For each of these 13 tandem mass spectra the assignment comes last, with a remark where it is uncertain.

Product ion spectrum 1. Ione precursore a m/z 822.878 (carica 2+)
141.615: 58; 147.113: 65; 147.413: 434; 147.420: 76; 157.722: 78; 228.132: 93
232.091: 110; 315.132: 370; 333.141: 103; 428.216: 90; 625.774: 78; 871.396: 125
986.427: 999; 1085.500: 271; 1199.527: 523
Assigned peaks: 147.113 = y(1), 871.396 = y(7), 986.427 = y(8), 1085.500 = y(9), 1199.527 = y(10), 232.091 = b(3), 333.141 = b(4), 315.132 = b(4)-H2O, 428.216 = b(5)-H2O
Best match: SSGTINVN[+0.9840]SDNNFFK
Est. probability: 0.95
Formula: C70H105N19O27
Order taken from the database: S1-G3, S9-F14

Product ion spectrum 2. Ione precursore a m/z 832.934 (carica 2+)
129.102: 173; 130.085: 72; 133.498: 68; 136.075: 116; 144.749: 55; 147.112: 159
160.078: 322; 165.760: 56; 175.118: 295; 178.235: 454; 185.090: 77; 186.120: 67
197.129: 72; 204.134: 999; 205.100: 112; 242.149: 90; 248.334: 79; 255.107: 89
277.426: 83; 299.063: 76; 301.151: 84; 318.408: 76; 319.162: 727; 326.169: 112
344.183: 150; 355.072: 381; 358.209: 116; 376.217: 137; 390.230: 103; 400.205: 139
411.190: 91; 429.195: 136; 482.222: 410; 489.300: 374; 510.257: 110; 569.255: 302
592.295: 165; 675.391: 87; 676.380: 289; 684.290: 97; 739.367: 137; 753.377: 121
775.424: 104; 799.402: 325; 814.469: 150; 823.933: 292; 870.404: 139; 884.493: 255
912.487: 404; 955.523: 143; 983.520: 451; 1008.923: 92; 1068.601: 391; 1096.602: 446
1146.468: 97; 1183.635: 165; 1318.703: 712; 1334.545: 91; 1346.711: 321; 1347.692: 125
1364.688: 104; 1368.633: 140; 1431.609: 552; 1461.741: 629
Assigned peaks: 147.112 = y(1), 204.134 = y(2), 319.162 = y(3), 482.222 = y(4), 569.255 = y(5), 753.377 = y(7), 775.424 = y(15)²⁺, 799.402 = b(8), 400.205 = b(8)²⁺, 912.487 = b(9), 983.520 = b(10), 1096.602 = b(11), 1183.635 = b(12), 1346.711 = b(13), 1461.741 = b(14), 129.102 = y(1)-H2O, 130.085 = y(1)-NH3, 301.151 = y(3)-H2O, 255.107 = b(2)-NH3, 884.493 = a(9), 955.523 = a(10), 1318.703 = a(13), 823.933 = parent-H2O²⁺, 136.075 = imm. Y
Best match: DRLTGANAIALSYN[+0.9840]GK
Est. probability: 0.99
Formula: C71H117N21O25
Order taken from the database: R2-A8

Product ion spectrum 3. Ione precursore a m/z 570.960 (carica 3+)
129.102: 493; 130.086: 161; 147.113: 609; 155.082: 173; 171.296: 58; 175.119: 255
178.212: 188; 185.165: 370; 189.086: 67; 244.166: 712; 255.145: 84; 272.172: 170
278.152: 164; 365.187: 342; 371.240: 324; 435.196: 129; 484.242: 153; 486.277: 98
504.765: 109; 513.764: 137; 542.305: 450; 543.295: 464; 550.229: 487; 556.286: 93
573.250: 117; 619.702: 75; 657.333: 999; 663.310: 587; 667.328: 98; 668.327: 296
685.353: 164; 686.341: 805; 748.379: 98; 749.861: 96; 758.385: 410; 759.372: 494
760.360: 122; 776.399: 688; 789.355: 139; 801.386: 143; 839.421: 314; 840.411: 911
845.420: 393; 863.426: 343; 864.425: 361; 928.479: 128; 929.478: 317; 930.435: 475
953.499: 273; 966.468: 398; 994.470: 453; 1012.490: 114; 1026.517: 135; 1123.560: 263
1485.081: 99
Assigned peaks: none made
Best match: no confident match

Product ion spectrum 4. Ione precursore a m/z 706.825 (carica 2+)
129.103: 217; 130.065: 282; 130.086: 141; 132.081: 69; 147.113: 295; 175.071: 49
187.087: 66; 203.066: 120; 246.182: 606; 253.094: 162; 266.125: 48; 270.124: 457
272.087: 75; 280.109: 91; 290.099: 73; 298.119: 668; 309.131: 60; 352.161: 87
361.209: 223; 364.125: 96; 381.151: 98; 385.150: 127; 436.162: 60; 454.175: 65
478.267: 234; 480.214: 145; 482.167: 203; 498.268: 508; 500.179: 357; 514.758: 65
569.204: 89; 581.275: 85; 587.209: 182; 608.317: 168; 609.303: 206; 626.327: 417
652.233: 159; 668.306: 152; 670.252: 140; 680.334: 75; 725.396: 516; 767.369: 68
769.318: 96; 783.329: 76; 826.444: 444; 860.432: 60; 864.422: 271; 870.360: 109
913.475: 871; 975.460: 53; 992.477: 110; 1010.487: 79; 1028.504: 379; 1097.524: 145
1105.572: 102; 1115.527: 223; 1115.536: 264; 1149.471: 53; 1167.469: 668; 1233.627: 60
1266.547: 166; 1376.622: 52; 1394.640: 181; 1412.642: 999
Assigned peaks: 147.113 = y(1), 246.182 = y(2), 361.209 = y(3), 498.268 = y(4), 626.327 = y(5), 725.396 = y(6), 826.444 = y(7), 913.475 = y(8), 1028.504 = y(9), 514.758 = y(9)²⁺, 1115.536 = y(10), 298.119 = b(2), 385.150 = b(3), 500.179 = b(4), 587.209 = b(5), 1167.469 = b(10), 1266.547 = b(11), 129.103 = y(1)-H2O, 130.086 = y(1)-NH3, 608.317 = y(5)-H2O, 609.303 = y(5)-NH3, 1010.487 = y(9)-H2O, 1097.524 = y(10)-H2O, 280.109 = b(2)-H2O, 482.167 = b(4)-H2O, 569.204 = b(5)-H2O, 670.252 = b(6)-H2O, 769.318 = b(7)-H2O, 1149.471 = b(10)-H2O, 270.124 = a(2), 1412.642 = parent, 175.071 = int SD-CO, 203.066 = int SD, 253.094 = int HD, 266.125 = int QH, 272.087 = int SDS-H2O, 290.099 = int SDS, 352.161 = int HDV, 381.151 = int QHD
Best match: [-18.0106]-EWSDSTVQHDVK
Est. probability: 0.75
Not ruled out: something unlisted (prob. 0.25)

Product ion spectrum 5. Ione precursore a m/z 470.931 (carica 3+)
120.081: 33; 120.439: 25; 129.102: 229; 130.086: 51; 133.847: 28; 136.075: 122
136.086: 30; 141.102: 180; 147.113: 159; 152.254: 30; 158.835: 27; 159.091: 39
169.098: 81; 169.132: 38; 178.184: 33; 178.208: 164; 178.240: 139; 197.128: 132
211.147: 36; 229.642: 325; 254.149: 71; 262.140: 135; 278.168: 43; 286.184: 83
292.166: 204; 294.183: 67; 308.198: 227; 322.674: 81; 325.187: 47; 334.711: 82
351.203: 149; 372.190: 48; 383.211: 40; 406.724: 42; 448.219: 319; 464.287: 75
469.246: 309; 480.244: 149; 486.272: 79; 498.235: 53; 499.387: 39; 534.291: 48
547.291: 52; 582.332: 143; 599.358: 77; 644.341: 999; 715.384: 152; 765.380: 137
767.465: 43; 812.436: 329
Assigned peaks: 147.113 = y(1), 262.140 = y(2), 448.219 = y(3), 547.291 = y(4), 644.341 = y(5), 322.674 = y(5)²⁺, 715.384 = y(6), 812.436 = y(7), 406.724 = y(7)²⁺, 292.166 = b(2), 486.272 = b(4), 599.358 = b(5), 129.102 = y(1)-H2O, 130.086 = y(1)-NH3, 372.190 = b(3)-NH3, 469.246 = b(4)-NH3, 582.332 = b(5)-NH3, 141.102 = int PA-CO, 169.098 = int PA, 169.132 = int PV-CO, 197.128 = int PV, 211.147 = int PL, 308.198 = int PPL, 383.211 = int PVW, 498.235 = int PVWD, 136.075 = imm. Y, 159.091 = imm. W
Best match: YKPPLPAPVWDK
Est. probability: 0.99
Formula: C70H103N15O16
Order taken from the database: Y1-K2

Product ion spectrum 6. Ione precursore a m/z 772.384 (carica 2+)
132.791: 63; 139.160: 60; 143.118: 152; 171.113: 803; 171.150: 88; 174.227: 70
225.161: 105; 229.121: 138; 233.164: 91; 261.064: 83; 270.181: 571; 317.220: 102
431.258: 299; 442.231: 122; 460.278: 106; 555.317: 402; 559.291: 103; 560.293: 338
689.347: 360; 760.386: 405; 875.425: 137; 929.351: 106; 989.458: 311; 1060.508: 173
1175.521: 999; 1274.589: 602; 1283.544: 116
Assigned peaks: 460.278 = y(4), 689.347 = y(7), 760.386 = y(8), 989.458 = y(10), 1175.521 = y(12), 1274.589 = y(13), 171.113 = b(2), 270.181 = b(3), 555.317 = b(6), 143.118 = a(2)
Best match: VAVVDANDAGGDEALK
Est. probability: 0.99
Formula: C64H106N18O26
Order taken from the database: V1-A2, D5-A6, N7-D8, G10-D12, E13-K16

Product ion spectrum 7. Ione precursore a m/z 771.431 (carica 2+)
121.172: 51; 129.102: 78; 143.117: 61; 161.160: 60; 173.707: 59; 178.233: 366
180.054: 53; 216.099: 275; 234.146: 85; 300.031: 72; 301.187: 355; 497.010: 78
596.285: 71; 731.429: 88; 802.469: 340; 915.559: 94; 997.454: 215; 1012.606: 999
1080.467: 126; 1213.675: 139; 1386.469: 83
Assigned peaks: 234.146 = y(2), 731.429 = y(7), 802.469 = y(8), 915.559 = y(9), 1012.606 = y(10), 1213.675 = y(12), 216.099 = b(3), 129.102 = y(1)-H2O
Best match: TGGISNPIAGIDIVSK
Est. probability: 0.90
Formula: C67H116N18O23
Order taken from the database: T1-G3, S5-N6, G10-V14, S15-K16

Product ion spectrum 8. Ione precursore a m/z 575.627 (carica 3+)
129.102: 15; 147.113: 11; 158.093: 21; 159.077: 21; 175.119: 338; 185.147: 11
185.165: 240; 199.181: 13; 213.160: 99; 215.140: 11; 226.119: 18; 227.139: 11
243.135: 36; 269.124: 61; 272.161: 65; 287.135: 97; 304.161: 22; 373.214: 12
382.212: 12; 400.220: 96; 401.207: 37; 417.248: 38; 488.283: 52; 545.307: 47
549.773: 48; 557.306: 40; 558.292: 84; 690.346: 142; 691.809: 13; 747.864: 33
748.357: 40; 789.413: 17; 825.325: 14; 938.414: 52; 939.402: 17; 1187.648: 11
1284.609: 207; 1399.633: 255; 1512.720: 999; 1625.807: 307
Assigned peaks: 175.119 = y(1), 304.161 = y(2), 417.248 = y(3), 488.283 = y(4), 690.346 = y(6), 789.413 = y(7), 1284.609 = y(12), 1399.633 = y(13), 1512.720 = y(14), 1625.807 = y(15), 213.160 = b(2), 158.093 = y(1)-NH3, 287.135 = y(2)-NH3, 400.220 = y(3)-NH3, 557.306 = y(5)-H2O, 558.292 = y(5)-NH3, 691.809 = y(13)-NH3²⁺, 747.864 = y(14)-H2O²⁺, 748.357 = y(14)-NH3²⁺, 185.165 = a(2), 159.077 = int SA, 215.140 = int LE-CO, 243.135 = int LE, 272.161 = int SAL, 401.207 = int SALE
Best match: VLLDADSLSVDSALER with a sodium ion in place of a proton (+21.982 Da); the site is not settled
Est. probability: 0.90

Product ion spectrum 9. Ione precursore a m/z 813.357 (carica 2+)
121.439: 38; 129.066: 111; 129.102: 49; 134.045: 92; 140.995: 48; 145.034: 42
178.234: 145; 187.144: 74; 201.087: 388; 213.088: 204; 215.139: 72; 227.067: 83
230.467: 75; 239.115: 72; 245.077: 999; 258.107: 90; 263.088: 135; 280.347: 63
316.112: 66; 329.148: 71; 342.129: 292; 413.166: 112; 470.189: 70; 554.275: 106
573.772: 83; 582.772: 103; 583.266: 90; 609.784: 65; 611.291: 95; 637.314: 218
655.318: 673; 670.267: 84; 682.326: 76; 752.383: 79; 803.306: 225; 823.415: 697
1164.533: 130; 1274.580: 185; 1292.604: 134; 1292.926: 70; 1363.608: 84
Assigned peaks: 134.045 = y(1), 263.088 = y(2), 803.306 = y(8), 215.139 = b(2), 554.275 = b(4), 655.318 = b(5), 752.383 = b(6), 823.415 = b(7), 1164.533 = b(10), 582.772 = b(10)²⁺, 1292.604 = b(12), 1363.608 = b(13), 682.326 = b(13)²⁺, 245.077 = y(2)-H2O, 316.112 = y(3)-H2O, 637.314 = b(5)-H2O, 573.772 = b(10)-H2O²⁺, 1274.580 = b(12)-H2O, 187.144 = a(2), 129.066 = int AG, 201.087 = int EA, 213.088 = int PD, 239.115 = int HT, 329.148 = int EAGA, 342.129 = int PDE, 413.166 = int APDE, 470.189 = int PDEAG
Best match: LTW[+15.9949]HTPAPDEAGAED
Est. probability: 0.65
Not ruled out: LTWH[+15.9949]TPAPDEAGAED (prob. 0.10); something unlisted (prob. 0.25)
The doubt is over which residue is modified.

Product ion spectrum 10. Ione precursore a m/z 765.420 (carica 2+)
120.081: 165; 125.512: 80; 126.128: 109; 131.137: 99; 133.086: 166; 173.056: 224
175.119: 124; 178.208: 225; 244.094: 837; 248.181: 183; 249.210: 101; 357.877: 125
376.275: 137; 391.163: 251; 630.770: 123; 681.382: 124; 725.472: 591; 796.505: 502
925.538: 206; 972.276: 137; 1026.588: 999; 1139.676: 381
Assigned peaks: 175.119 = y(1), 725.472 = y(6), 796.505 = y(7), 925.538 = y(8), 1026.588 = y(9), 1139.676 = y(10), 173.056 = b(1), 244.094 = b(2), 391.163 = b(3), 120.081 = imm. F
Best match: [+43.0058]-EAFLTEAPINIIR
Est. probability: 0.90
Formula: C69H112N18O21
Order taken from the database: P8-I12

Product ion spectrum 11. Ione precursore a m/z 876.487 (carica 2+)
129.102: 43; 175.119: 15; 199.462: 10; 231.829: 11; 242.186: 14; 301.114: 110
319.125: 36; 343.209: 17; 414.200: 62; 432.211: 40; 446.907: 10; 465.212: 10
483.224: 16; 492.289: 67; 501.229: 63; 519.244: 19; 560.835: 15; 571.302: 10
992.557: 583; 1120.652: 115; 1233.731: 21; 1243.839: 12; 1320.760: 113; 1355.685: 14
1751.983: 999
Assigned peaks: 175.119 = y(1), 343.209 = y(3), 992.557 = y(10), 1120.652 = y(11), 560.835 = y(11)²⁺, 1233.731 = y(12), 1320.760 = y(13), 319.125 = b(3), 432.211 = b(4), 519.244 = b(5), 301.114 = b(3)-H2O, 414.200 = b(4)-H2O, 501.229 = b(5)-H2O, 242.186 = int LK
Best match: [+43.0058]-SSTISLKPAAPLAEAPR
Est. probability: 0.35
Not ruled out: something unlisted (prob. 0.65)

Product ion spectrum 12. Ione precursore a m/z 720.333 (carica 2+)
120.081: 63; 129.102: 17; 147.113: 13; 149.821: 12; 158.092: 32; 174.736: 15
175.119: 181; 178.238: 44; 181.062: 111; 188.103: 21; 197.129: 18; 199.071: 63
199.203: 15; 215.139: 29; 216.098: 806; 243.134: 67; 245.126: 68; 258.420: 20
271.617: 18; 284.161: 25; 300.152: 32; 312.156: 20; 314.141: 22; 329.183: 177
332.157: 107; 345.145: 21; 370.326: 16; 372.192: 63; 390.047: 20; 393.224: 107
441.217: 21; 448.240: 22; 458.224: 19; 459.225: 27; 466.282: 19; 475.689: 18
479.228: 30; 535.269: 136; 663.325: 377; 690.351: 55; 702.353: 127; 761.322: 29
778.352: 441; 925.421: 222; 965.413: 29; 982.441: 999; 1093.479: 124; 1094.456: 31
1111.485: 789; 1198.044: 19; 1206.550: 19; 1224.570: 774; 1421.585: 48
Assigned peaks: 175.119 = y(1), 535.269 = y(4), 663.325 = y(5), 778.352 = y(6), 925.421 = y(7), 982.441 = y(8), 1111.485 = y(9), 1224.570 = y(10), 216.098 = b(2), 329.183 = b(3), 458.224 = b(4), 158.092 = y(1)-NH3, 761.322 = y(6)-NH3, 965.413 = y(8)-NH3, 1093.479 = y(9)-H2O, 1094.456 = y(9)-NH3, 1206.550 = y(10)-H2O, 199.071 = b(2)-NH3, 312.156 = b(3)-NH3, 188.103 = a(2), 215.139 = int LE-CO, 243.134 = int LE, 120.081 = imm. F
Best match: SQLEGFN[+0.9840]QSC[+57.0215]LR
Est. probability: 0.99
Formula: C59H94N18O22S
Order taken from the database: S1-Q2, S9-L11

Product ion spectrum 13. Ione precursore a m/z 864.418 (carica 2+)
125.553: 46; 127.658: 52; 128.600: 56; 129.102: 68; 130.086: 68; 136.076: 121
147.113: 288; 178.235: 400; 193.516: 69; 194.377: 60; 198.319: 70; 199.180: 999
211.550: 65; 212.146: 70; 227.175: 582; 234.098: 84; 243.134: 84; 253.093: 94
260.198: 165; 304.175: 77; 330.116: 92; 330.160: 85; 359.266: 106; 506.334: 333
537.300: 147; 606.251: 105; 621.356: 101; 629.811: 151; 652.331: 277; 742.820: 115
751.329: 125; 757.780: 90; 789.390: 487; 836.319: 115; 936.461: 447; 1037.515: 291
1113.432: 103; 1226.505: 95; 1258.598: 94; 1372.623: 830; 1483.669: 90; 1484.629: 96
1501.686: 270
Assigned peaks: 147.113 = y(1), 260.198 = y(2), 537.300 = y(4), 652.331 = y(5), 789.390 = y(6), 936.461 = y(7), 1037.515 = y(8), 1372.623 = y(11), 1501.686 = y(12), 751.329 = y(12)²⁺, 227.175 = b(2), 129.102 = y(1)-H2O, 130.086 = y(1)-NH3, 1483.669 = y(12)-H2O, 1484.629 = y(12)-NH3, 742.820 = y(12)-NH3²⁺, 199.180 = a(2), 243.134 = int LE, 253.093 = int HD, 136.076 = imm. Y
Best match: LLEN[+0.9840]GYTFHDYNIK
Est. probability: 0.90
Formula: C80H114N18O25
Order taken from the database: N4-Y6, Y11-N12

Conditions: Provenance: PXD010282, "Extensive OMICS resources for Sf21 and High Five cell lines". The study covers Spodoptera frugiperda and Trichoplusia ni. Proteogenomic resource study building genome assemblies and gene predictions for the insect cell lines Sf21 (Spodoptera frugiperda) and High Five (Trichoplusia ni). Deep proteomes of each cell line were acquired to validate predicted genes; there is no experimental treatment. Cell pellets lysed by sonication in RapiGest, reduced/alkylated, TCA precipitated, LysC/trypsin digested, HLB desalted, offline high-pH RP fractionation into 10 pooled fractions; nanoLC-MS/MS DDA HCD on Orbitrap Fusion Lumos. Protein cleavage by trypsin. Processing: isotope clusters collapsed and converted to charge 1; other peaks left as measured.